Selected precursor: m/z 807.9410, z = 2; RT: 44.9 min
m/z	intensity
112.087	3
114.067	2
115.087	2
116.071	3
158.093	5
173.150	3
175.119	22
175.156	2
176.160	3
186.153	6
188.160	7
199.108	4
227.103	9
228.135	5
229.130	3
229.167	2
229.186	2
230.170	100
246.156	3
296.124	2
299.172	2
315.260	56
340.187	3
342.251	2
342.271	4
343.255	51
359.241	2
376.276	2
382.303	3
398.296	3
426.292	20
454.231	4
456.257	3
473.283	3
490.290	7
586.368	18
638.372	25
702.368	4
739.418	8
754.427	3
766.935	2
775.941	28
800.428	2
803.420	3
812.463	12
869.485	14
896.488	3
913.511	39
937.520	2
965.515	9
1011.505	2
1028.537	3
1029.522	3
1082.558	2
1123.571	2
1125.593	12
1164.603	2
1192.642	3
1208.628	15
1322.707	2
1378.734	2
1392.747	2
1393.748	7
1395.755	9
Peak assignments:
| m/z | ion |
|---|---|
| 175.119 | y1 +R |
| 246.156 | y2 +A |
| 359.241 | y3 +L |
| 473.283 | y4 +N |
| 586.368 | y5 +I |
| 812.463 | y7 +PE |
| 913.511 | y8 +T |
| 1028.537 | y9 +D |
| 1125.593 | y10 +P |
| 343.255 | b1 +(tmt)-I |
| 490.290 | b2 +M(ox) |
| 702.368 | b4 +PD |
| 803.420 | b5 +T |
| 1029.522 | b7 +PE |
| 158.093 | y1-17 |
| 229.130 | y2-17 |
| 456.257 | y4-17 |
| 896.488 | y8-17 |
| 1208.628 | y11-64 |
| 426.292 | b2-64 |
| 638.372 | b4-64 |
| 739.418 | b5-64 |
| 965.515 | b7-64 |
| 1011.505 | b7-18 |
| 1192.642 | b9-64 |
| 315.260 | a1 |
| 775.941 | p-64(2+) |
| 199.108 | internal TP |
| 227.103 | internal PE |
| 228.135 | internal IN |
| 299.172 | internal NLA |
| 340.187 | internal PEI |
| 454.231 | internal PEIN |
| 112.087 | Imm-R-17 |
| 230.170 | tag ion |
Assignment: (tmt)-IM(ox)PDTPEINLAR [secure]
Calculated mass: 1613.8650 Da; Precursor error: +1.5 ppm; Cleavages seen: 10 of 11; Protein match: Nebulin (Neb, A0A571BF58); Taxon: Mus musculus; Observed mass: 1613.867 Da; Cleavage: one end was not made by the enzyme; Order taken from the database: P6-E7

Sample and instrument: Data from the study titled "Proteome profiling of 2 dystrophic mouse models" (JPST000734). The sample derives from Mus musculus. Experimental condition: strain: C57BL/6 background; material: tibialis anterior muscle; health: mixed: healthy and Duchenne muscular dystrophy models; time: 80 weeks of age; multiplexed genotypes: wild type, mdx, mdx52 (3 mice each); fraction: IEF fraction 37. Proteolysis: trypsin. Tandem mass spectra were obtained on Q Exactive by means of HCD fragmentation.